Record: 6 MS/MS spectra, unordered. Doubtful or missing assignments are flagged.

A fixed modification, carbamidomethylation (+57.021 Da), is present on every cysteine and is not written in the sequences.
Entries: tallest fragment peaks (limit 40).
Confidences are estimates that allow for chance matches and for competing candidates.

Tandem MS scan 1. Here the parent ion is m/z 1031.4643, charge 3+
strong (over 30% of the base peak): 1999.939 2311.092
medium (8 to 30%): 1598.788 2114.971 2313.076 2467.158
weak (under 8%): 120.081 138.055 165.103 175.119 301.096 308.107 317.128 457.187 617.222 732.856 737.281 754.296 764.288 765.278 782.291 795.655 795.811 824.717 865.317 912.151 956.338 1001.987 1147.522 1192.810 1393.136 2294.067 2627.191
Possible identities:
  FCGTCGVPVN(+0.98)GASADERGEGAENVNAPTVR - more likely than not, 65%
Measured neutral mass: 3091.371 Da
Peak annotations: {"120.081": "imm(F)", "175.119": "y1", "308.107": "b2", "317.128": "int CGV", "754.296": "a7", "764.288": "b7-H2O", "782.291": "b7", "1393.136": "y28²⁺", "1598.788": "y15", "1999.939": "y20", "2114.971": "y21", "2294.067": "y23-NH3", "2311.092": "y23", "2467.158": "y25", "2627.191": "y26"}

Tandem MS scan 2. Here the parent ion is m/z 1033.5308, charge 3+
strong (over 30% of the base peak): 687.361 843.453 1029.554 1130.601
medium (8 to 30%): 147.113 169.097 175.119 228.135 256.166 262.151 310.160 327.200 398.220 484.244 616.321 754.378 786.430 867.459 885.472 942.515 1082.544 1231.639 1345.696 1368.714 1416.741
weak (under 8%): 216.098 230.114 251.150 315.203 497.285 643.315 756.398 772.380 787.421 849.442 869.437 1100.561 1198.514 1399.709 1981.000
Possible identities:
  AALATQESISQPAVSEVANTTSVGVAK(+226.08)SR - highly likely, 90%
Modifications: biotinylation on K27
Theoretical neutral mass: 3097.5714 Da
Matched intensity: 83%
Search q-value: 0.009
Measured neutral mass: 3097.571 Da
Order not shown by the fragments: A1-L3, T5-S8, S10-Q11, P12-V17
Peak annotations: {"169.097": "int PA", "175.119": "y1", "216.098": "int SQ", "228.135": "int GVA", "230.114": "int TQ", "256.166": "b3", "262.151": "y2", "327.200": "b4", "484.244": "int PAVSE", "616.321": "y3", "687.361": "y4", "754.378": "b8-H2O", "772.380": "b8", "786.430": "y5", "843.453": "y6", "867.459": "b9-H2O", "885.472": "b9", "942.515": "y7", "1029.554": "y8", "1082.544": "b11-H2O", "1100.561": "b11", "1130.601": "y9", "1231.639": "y10", "1345.696": "y11", "1399.709": "y12-NH3", "1416.741": "y12", "1981.000": "y18-H2O"}

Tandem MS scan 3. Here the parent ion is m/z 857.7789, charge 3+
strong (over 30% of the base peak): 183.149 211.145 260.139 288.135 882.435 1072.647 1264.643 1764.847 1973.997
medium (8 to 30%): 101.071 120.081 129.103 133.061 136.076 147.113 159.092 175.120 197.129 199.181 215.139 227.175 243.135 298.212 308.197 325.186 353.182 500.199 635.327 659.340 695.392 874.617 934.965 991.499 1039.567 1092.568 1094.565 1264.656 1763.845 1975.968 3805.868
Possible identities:
  TWVPLPLPSDAEPVNCVHNIVGR via the M+1 peak - highly likely, 90%
Modifications: only the fixed ones
Theoretical neutral mass: 2569.3111 Da
Matched intensity: 46%
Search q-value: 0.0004
Measured neutral mass: 2570.315 Da (M+1 peak)
Order not shown by the fragments: T1-W2, P4-L5, P6-L7, P8-E12, P13-V17, H18-G22
Peak annotations: {"159.092": "imm(W)", "175.120": "y1", "260.139": "a2", "288.135": "b2", "308.197": "int PLP", "500.199": "int PSDAE", "695.392": "y6", "882.435": "y16²⁺", "1092.568": "y20²⁺", "1264.656": "y11", "1763.845": "y16", "1764.847": "y16 13C", "1973.997": "y18"}

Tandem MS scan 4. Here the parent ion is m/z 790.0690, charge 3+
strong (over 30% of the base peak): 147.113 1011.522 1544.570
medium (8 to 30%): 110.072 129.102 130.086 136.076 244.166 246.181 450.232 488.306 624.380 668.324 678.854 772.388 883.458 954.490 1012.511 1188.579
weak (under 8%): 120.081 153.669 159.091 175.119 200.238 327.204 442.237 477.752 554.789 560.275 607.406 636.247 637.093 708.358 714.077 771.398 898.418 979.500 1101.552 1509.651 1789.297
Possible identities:
  RPLGSISGDAGPASNDQQQEIVK via the M+1 peak - highly likely, 90%
Modifications: none
Theoretical neutral mass: 2366.1826 Da
Matched intensity: 47%
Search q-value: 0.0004
Measured neutral mass: 2367.185 Da (M+1 peak)
Order not shown by the fragments: R1-I6, S7-D9, N15-Q19, E20-I21
Peak annotations: {"129.102": "y1-H2O", "130.086": "y1-NH3", "147.113": "y1", "175.119": "b3-H2O²⁺", "246.181": "y2", "442.237": "b9²⁺", "477.752": "b10²⁺", "488.306": "y4", "554.789": "b12²⁺", "624.380": "b6", "883.458": "b9", "954.490": "b10", "1011.522": "b11", "1101.552": "y9", "1188.579": "y10"}

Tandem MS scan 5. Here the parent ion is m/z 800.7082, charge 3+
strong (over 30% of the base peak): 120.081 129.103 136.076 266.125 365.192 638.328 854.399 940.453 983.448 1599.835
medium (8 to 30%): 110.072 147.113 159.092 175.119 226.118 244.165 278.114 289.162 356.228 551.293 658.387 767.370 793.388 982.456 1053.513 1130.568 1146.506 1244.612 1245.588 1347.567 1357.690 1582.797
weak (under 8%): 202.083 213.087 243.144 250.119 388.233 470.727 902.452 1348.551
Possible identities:
  AGHVPTTEFLSNYESESYVNR - almost certain, 99%
Modifications: none
Theoretical neutral mass: 2399.1030 Da
Matched intensity: 62%
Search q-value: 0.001
Measured neutral mass: 2399.103 Da
Cleavage: one end was not made by the enzyme
Order not shown by the fragments: A1-H3, P5-E8, S11-N12
Peak annotations: {"110.072": "imm(H)", "120.081": "imm(F)", "136.076": "imm(Y)", "175.119": "y1", "202.083": "int SN", "250.119": "int NY-CO", "266.125": "b3", "278.114": "int NY", "289.162": "y2", "365.192": "b4", "388.233": "y3", "470.727": "b9²⁺", "551.293": "y4", "638.328": "y5", "767.370": "y6", "793.388": "b8", "854.399": "y7", "940.453": "b9", "983.448": "y8", "1146.506": "y9", "1347.567": "y11"}

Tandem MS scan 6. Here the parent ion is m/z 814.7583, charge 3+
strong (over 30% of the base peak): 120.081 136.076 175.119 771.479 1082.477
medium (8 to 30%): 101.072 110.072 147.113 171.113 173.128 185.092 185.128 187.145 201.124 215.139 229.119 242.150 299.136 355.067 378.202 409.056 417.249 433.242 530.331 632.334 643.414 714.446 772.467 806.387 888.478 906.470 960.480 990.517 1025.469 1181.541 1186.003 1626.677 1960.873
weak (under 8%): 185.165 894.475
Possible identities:
  TLYLQSSILQLVGDDYAQANTK via the M+1 peak - highly likely, 90%
Modifications: none
Theoretical neutral mass: 2440.2486 Da
Matched intensity: 38%
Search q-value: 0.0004
Measured neutral mass: 2441.253 Da (M+1 peak)
Order not shown by the fragments: T1-L2, L4-L11, G13-Y16, A17-Q18, A19-T21
Peak annotations: {"101.072": "imm(Q)", "136.076": "imm(Y)", "147.113": "y1", "187.145": "a2", "215.139": "b2", "378.202": "b3", "433.242": "y4", "632.334": "y6", "888.478": "b8-H2O", "1082.477": "y10", "1181.541": "y11"}

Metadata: The sample was taken from Trypanosoma brucei. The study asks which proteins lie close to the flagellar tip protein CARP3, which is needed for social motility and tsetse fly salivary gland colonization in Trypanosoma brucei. Proteolytic enzyme: trypsin. Acquisition instrument: Q Exactive. Where isotope peaks gave a fragment's charge, it was converted to its singly charged m/z.